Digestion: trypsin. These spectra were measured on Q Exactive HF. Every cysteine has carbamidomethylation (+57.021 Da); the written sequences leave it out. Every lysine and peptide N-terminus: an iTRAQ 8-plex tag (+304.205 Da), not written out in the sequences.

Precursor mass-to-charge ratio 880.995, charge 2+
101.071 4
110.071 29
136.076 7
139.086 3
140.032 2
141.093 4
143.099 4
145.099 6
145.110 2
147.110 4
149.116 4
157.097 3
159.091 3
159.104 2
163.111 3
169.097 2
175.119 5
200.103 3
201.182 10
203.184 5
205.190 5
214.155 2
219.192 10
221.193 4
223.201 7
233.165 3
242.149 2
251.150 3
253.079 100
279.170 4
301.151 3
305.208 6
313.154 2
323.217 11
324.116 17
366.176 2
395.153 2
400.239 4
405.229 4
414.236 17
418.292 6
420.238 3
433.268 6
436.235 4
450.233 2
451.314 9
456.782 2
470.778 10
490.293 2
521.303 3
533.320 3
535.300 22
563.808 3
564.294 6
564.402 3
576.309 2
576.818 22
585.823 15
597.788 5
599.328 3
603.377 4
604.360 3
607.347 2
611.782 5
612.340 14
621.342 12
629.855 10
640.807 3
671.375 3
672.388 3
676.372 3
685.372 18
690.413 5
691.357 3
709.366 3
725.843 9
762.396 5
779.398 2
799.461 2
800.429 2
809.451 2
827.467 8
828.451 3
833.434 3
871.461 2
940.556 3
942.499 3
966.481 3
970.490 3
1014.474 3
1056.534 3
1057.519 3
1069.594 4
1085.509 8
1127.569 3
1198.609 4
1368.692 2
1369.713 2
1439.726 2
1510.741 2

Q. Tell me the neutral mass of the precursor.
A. By the relation M = (m/z − 1.00728) × 2, M is 1759.975 Da.

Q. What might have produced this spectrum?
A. QGLSHLETAQIFL, 0.99

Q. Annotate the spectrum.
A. {"y2": 279.170, "b1": 433.268, "b2": 490.293, "b3": 603.377, "b4": 690.413, "b5": 827.467, "b6": 940.556, "b6++": 470.778, "b7": 1069.594, "b7++": 535.300, "b8++": 585.823, "b9++": 621.342, "b10++": 685.372, "b5-H2O": 809.451, "b8-H2O++": 576.818, "b9-H2O++": 612.340, "b10-H2O++": 676.372, "internal TAQ": 301.151, "internal TAQI": 414.236, "imm. Q": 101.071, "imm. H": 110.071}

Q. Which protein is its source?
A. Epoxide hydrolase (C7M84_013199, A0A3R7M6S0), residues 204 to 216.